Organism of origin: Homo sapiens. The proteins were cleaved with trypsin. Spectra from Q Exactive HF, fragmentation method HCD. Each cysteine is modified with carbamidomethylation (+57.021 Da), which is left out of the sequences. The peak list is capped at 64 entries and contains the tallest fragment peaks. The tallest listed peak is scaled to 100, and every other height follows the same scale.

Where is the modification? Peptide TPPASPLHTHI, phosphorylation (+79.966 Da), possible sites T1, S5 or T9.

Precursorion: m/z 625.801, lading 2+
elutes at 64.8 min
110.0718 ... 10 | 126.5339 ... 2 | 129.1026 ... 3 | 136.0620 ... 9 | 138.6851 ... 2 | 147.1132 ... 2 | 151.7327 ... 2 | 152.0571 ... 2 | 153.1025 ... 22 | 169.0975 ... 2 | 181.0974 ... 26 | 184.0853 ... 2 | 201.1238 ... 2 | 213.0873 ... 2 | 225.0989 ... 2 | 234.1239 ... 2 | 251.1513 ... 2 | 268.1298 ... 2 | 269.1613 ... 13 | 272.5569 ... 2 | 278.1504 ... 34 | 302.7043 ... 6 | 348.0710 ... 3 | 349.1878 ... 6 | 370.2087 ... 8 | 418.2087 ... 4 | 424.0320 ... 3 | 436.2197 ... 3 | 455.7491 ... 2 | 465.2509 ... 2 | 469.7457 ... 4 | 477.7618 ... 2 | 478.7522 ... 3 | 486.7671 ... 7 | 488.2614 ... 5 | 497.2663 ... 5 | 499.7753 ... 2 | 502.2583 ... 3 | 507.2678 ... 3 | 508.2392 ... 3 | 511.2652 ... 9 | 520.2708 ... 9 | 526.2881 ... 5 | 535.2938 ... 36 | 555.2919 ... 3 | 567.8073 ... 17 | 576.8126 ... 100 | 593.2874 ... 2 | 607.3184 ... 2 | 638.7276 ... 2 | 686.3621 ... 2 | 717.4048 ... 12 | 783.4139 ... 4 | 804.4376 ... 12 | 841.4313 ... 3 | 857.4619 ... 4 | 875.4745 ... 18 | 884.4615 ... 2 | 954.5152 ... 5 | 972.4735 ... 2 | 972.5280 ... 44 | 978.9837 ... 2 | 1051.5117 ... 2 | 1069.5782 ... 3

T1 accounts for y10++ at 535.2938, y8 at 875.4745 and y9 at 972.5280, which S5 cannot do. Judged by y10++ at 535.2938, y8 at 875.4745 and y9 at 972.5280, the fit is to T1 and not to T9. The residue carrying it is T1: T[Phospho]PPASPLHTHI.

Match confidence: firm
Assigned peaks: 576.8126 precursor-H3PO4++ | 972.5280 y9 | 535.2938 y10++ | 278.1504 b3-H3PO4 | 181.0974 b2-H3PO4 | 875.4745 y8 | 269.1613 y2 | 804.4376 y7 | 717.4048 y6 | 110.0718 imm(H) | 511.2652 b10-H3PO4++ | 370.2087 y3 | 486.7671 y9++ | 349.1878 b4-H3PO4 | 526.2881 y10-H2O++ | 954.5152 y9-H2O | 857.4619 y8-H2O | 783.4139 b8-H3PO4 | 436.2197 b5-H3PO4 | 1069.5782 y10 | 507.2678 y4 | 477.7618 y9-H2O++ | 169.0975 int(PA) | 884.4615 b9-H3PO4 | 251.1513 y2-H2O